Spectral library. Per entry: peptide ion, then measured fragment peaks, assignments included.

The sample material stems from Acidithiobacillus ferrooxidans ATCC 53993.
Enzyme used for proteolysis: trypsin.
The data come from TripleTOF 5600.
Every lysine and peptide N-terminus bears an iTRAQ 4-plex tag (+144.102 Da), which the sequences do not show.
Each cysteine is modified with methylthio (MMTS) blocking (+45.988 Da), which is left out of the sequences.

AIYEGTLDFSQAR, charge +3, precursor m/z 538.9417
-----
101.075 | 0.06
102.059 | 0.06
105.070 | 0.04
110.076 | 0.05
112.090 | 0.04
120.084 | 0.33
136.080 | 0.14
143.103 | 0.04
145.112 | 0.19
157.120 | 0.03
158.096 | 0.12
175.122 | 0.21 y1
186.130 | 0.04
187.147 | 0.04
188.156 | 0.20
214.138 | 0.04
215.145 | 0.04
216.091 | 0.06
216.148 | 0.68 b1
217.101 | 0.04
228.155 | 0.04
229.128 | 0.15 y2-NH3
235.110 | 0.27
242.123 | 0.04
246.160 | 0.21 y2
252.103 | 0.04
258.196 | 0.09
263.107 | 0.12
265.121 | 0.04
269.140 | 0.04
287.134 | 0.05 int(SQA)
291.216 | 0.09
301.237 | 0.25 a2
327.200 | 0.04
328.243 | 0.05
329.230 | 0.89 b2
332.127 | 0.06
339.175 | 0.07
340.160 | 0.08
345.157 | 0.05
350.140 | 0.07
357.185 | 0.11 y3-NH3
367.175 | 0.06
371.279 | 0.06
374.216 | 0.14 y3
388.263 | 0.12
402.202 | 0.04
404.216 | 0.04
409.180 | 0.08
420.203 | 0.04
427.187 | 0.08
443.220 | 0.05
444.217 | 0.12 y4-NH3
448.191 | 0.07
461.244 | 0.67 y4
464.297 | 0.31 a3
470.343 | 0.07
487.313 | 0.05
492.287 | 0.63 b3
504.332 | 0.06
519.251 | 0.09
527.365 | 0.12
531.256 | 0.04
533.287 | 0.07
549.263 | 0.05
561.284 | 0.06
570.405 | 0.03
575.325 | 0.03
590.304 | 0.05 y5-H2O
591.286 | 0.09 y5-NH3
593.332 | 0.09
598.401 | 0.20
608.310 | 0.88 y5
619.339 | 0.06
621.331 | 0.38 b4
634.288 | 0.05
660.354 | 0.04 b5-H2O
662.337 | 0.04
669.435 | 0.13
673.298 | 0.04
675.323 | 0.11
678.353 | 0.34 b5
691.298 | 0.14
705.321 | 0.07 y6-H2O
706.323 | 0.08 y6-NH3
723.332 | 1.00 y6
733.335 | 0.06
735.382 | 0.11
751.401 | 0.06 a6
756.411 | 0.04
761.386 | 0.33 b6-H2O
779.401 | 0.09 b6
790.381 | 0.04
818.402 | 0.07 y7-H2O
818.487 | 0.05
836.419 | 0.22 y7
846.476 | 0.08
847.383 | 0.08
955.428 | 0.04
1007.511 | 0.05 b8
-----
Est. probability: 99%

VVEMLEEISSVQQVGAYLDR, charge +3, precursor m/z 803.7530
-----
110.074 | 0.11
120.082 | 0.24
136.077 | 0.25 imm Y
159.100 | 0.14
175.120 | 0.16 y1
217.123 | 0.12
231.160 | 0.11
244.144 | 0.12
245.092 | 0.11
246.140 | 0.16
258.190 | 0.12
259.112 | 0.15
263.104 | 0.11
289.211 | 0.12
291.210 | 0.17
297.151 | 0.11
315.181 | 0.16
316.158 | 0.12
339.165 | 0.12 y6-NH3^2+
348.210 | 0.12
355.189 | 0.14
379.211 | 0.11
388.249 | 0.20
399.203 | 0.12
405.201 | 0.13
445.250 | 0.11
472.285 | 0.38 b3
492.216 | 0.11
499.300 | 0.13
501.265 | 0.13
513.281 | 0.11
533.255 | 0.15
535.230 | 0.13
544.275 | 0.17
548.228 | 0.12
550.282 | 0.14
565.234 | 0.16
566.266 | 0.19
569.324 | 0.11
583.300 | 0.12
585.307 | 0.12 b4-H2O
601.307 | 0.11
603.325 | 0.64 b4
608.296 | 0.11
611.298 | 0.21
612.286 | 0.12
615.317 | 0.14
637.322 | 0.13 y5
641.338 | 0.15
648.361 | 0.15
661.308 | 0.30
665.293 | 0.12
675.347 | 0.12
682.370 | 0.11
690.363 | 0.14
694.344 | 0.46 y6
701.363 | 0.13
705.380 | 0.11
711.373 | 0.17
716.398 | 0.41 b5
733.344 | 0.11
735.390 | 0.13
780.402 | 0.12
791.378 | 0.14
793.411 | 0.34 y7
801.393 | 0.12
821.385 | 0.14
839.406 | 0.31
845.441 | 0.56 b6
857.442 | 0.12
879.443 | 0.12
881.396 | 0.26
883.408 | 0.14
898.483 | 0.12
913.485 | 0.13
921.479 | 0.28 y8
924.453 | 0.11
954.402 | 0.55
955.392 | 0.16
969.527 | 0.15
974.492 | 0.45 b7
982.377 | 1.00
1032.500 | 0.13 y9-NH3
1050.535 | 0.16
1054.470 | 0.12
1081.494 | 0.60
1082.470 | 0.31
1087.591 | 0.16 b8
1101.470 | 0.14
1102.493 | 0.39
1194.536 | 0.25
1196.608 | 0.23
1214.575 | 0.15
1215.574 | 0.45
1322.613 | 0.24
1327.688 | 0.22
1328.656 | 0.16
1491.816 | 0.14
1508.766 | 0.13
2054.014 | 0.18
-----
Est. probability: 99%